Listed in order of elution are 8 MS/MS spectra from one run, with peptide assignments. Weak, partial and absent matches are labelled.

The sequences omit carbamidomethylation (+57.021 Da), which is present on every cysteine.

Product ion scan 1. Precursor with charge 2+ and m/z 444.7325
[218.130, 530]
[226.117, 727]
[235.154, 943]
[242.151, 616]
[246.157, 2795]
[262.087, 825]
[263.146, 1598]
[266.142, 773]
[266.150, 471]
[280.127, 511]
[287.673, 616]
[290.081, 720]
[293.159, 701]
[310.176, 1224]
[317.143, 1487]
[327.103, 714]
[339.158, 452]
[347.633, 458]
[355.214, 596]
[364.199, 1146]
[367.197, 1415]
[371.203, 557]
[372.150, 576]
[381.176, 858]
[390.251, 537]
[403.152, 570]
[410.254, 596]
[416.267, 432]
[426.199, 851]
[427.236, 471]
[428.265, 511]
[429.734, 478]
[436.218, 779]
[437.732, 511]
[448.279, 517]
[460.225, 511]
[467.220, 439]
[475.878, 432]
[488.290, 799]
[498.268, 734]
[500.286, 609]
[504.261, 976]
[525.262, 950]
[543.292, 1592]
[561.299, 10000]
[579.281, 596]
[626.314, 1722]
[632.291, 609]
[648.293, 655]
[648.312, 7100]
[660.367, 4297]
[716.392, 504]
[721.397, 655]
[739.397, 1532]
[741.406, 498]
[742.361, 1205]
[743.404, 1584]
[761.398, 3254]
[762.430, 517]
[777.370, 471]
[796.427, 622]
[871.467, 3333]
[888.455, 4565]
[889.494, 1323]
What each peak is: none
Candidate: unknown

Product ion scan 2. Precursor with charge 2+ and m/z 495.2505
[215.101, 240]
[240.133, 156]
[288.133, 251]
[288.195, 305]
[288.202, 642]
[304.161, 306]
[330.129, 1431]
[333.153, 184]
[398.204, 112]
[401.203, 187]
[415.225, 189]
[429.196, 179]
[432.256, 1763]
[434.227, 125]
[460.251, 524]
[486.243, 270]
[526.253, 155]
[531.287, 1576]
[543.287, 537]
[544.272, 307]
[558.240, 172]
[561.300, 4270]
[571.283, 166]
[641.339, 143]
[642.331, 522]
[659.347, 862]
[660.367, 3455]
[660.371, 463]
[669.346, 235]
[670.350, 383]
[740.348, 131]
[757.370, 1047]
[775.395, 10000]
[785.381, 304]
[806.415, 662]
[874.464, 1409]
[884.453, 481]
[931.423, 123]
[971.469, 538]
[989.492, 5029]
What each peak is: none
Candidate: unidentified

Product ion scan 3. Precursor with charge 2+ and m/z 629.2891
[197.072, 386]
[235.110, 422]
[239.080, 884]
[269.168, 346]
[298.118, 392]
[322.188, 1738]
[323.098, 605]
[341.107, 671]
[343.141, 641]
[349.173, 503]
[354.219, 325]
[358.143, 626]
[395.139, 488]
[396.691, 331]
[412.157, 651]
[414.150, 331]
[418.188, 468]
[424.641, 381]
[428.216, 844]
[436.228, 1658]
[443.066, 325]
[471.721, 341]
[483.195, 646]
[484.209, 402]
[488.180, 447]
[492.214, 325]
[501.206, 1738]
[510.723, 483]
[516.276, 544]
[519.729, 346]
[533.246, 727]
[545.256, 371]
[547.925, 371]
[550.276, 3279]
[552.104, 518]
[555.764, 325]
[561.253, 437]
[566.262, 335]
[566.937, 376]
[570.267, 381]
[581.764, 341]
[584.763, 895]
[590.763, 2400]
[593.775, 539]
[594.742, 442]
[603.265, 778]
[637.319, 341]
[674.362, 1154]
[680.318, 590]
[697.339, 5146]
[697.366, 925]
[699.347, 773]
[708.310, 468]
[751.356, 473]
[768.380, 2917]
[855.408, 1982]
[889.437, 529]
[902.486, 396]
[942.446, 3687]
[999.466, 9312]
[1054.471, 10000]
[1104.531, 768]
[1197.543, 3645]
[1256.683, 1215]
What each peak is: none
Candidate: unknown

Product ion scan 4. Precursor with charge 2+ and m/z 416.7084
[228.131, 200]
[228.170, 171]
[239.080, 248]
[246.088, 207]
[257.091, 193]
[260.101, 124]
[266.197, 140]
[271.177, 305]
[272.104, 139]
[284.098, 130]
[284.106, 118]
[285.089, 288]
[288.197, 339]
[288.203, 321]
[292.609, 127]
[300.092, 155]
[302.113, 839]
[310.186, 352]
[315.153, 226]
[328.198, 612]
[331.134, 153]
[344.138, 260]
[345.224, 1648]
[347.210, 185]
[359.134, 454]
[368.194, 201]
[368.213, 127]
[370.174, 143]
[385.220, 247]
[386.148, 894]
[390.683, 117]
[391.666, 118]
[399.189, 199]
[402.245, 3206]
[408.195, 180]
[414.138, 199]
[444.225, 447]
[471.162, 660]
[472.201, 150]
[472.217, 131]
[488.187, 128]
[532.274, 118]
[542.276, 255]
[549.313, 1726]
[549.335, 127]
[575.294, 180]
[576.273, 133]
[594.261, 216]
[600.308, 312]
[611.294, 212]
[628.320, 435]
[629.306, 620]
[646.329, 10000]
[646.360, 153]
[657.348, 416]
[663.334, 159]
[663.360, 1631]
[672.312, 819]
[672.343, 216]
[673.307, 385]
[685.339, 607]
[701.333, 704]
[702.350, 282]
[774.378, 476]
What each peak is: none
Candidate: no confident match

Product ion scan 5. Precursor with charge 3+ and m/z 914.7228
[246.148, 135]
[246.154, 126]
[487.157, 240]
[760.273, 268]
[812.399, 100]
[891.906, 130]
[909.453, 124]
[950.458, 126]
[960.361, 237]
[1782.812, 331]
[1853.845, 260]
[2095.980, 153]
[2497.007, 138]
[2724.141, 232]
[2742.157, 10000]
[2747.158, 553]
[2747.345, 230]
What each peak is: none
Candidate: none found

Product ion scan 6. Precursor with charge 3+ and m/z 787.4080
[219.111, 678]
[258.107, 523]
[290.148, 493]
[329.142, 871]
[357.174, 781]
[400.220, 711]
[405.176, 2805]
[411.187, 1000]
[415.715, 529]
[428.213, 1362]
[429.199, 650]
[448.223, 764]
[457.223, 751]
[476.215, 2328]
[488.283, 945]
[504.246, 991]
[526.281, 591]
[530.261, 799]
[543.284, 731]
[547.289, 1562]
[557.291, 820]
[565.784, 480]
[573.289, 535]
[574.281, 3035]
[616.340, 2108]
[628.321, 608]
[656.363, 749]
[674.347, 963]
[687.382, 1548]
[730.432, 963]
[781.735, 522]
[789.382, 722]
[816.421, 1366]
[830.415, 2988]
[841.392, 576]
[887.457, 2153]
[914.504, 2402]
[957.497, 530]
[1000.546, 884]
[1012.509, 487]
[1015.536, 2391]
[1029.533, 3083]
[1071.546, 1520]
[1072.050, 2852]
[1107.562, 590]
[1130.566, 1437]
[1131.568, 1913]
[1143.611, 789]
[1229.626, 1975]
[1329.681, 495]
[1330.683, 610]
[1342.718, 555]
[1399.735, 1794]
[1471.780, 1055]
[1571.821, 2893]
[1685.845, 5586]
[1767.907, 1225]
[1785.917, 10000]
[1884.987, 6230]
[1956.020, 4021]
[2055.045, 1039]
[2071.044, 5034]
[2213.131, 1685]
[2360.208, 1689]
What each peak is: none
Candidate: none found
A peptide near this m/z would explain some peaks: FAADAVVDTAGIVNGKPGEIVCR (3+), giving 219.11 is b2 | 290.15 is b3 | 405.18 is b4 | 476.22 is b5 | 674.35 is b7 | 789.38 is b8 | 830.42 is y7 | 1015.54 is y9 | 1131.57 is b12

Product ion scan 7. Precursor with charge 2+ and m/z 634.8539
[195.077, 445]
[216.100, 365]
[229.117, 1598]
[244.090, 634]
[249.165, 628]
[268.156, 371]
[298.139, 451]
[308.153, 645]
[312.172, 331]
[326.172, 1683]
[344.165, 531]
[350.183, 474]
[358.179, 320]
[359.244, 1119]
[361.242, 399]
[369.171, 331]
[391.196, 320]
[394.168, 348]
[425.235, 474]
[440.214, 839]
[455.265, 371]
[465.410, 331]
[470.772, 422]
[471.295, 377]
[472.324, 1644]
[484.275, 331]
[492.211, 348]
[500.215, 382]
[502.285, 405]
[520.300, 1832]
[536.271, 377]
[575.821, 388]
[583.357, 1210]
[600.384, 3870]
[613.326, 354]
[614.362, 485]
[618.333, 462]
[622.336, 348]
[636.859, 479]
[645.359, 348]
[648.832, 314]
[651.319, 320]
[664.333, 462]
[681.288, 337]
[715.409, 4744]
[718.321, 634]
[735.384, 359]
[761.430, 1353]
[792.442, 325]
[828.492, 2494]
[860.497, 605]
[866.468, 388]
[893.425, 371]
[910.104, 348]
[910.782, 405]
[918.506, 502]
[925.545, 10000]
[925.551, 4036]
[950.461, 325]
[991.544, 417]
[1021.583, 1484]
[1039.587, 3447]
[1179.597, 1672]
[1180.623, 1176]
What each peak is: none
Candidate: not identified
A peptide near this m/z would explain some peaks: VENPIDQIIAR (2+), giving 229.12 is b2 | 440.21 is b4 | 472.32 is y4 | 600.38 is y5 | 715.41 is y6 | 828.49 is y7 | 925.55 is y8 | 1039.59 is y9

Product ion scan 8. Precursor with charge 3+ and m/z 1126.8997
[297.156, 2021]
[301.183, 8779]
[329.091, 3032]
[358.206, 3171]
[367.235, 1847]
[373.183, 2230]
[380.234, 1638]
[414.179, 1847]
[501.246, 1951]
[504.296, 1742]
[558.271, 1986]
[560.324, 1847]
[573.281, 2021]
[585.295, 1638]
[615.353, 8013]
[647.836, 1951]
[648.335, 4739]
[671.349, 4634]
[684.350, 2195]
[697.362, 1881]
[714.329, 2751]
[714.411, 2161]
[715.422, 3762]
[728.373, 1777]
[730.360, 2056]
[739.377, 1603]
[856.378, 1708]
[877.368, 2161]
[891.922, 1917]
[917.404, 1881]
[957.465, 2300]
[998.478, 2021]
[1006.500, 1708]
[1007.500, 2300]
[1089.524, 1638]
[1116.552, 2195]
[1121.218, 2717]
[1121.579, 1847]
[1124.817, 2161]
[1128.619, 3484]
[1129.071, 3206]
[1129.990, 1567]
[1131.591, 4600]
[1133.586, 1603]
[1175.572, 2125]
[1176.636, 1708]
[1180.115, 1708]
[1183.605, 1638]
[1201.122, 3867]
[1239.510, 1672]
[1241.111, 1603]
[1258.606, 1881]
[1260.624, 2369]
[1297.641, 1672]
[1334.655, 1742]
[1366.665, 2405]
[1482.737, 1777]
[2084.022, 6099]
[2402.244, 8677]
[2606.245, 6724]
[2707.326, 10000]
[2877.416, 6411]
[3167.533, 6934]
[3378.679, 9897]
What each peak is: none
Candidate: unassigned

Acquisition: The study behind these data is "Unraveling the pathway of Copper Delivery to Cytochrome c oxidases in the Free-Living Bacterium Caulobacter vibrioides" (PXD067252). Sample organism: Caulobacter vibrioides NA1000. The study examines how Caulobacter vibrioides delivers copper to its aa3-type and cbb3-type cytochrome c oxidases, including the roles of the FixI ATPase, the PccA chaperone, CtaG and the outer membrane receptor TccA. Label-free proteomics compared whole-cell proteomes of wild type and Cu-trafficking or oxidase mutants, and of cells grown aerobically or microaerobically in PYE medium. Conditions of this sample: strain: NA1000; material: whole cells. Digestion protease: trypsin. Spectra were acquired on timsTOF Pro.